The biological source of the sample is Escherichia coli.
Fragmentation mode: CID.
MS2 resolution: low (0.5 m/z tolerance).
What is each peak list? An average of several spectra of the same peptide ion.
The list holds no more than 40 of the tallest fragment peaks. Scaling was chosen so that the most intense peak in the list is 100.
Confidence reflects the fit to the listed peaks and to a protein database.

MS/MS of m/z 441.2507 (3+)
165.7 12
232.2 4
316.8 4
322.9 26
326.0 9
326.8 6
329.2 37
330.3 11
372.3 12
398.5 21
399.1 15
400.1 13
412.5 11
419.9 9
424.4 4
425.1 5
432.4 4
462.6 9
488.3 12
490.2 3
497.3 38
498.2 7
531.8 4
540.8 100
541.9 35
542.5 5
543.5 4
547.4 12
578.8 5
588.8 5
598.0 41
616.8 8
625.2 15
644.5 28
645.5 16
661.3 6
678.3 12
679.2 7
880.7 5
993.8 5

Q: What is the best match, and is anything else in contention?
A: {"AGLSIHVPFAPGR": "confident"}

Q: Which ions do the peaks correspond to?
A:
m/z 232.2: y2
m/z 322.9: y6 2+
m/z 329.2: y3 or b4
m/z 372.3: y7 2+
m/z 424.4: b5-H2O
m/z 488.3: b10-H2O 2+ or y9-H2O 2+
m/z 497.3: y9 2+ or b10 2+
m/z 531.8: y10-H2O 2+
m/z 540.8: y10 2+
m/z 547.4: y5
m/z 644.5: y6
m/z 678.3: b7
m/z 679.2: b7 isotope
m/z 880.7: y8